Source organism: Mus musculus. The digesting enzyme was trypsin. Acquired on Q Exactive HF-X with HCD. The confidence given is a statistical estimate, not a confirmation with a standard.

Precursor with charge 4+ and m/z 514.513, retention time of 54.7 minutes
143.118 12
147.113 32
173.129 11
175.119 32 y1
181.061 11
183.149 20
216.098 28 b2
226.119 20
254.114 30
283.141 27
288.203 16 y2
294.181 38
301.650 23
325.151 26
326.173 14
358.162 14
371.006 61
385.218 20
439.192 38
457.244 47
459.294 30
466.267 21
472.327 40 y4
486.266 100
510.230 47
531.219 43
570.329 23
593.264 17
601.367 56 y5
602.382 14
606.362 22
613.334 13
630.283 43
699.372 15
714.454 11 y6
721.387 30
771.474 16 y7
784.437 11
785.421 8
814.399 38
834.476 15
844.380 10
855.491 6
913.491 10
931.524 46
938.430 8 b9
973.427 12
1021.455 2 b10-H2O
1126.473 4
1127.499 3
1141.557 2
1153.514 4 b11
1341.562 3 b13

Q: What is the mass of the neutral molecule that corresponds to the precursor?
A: 2054.023 Da, the result of (m/z minus 1.00728) times 4.

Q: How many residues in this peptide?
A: The peptide has 19 residues.

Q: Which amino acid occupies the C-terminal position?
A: It is arginine (R).

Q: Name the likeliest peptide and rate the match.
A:
  SQAVQEHASTNMGLEAIIR [0.99]
Looks chimeric with: TYHEVVDEIYFK [z=3] - y1 147.11, y2 294.18, y3 457.24, b4 531.22, y4 570.33, y5 699.37, y6 814.40, b7 844.38, b8 973.43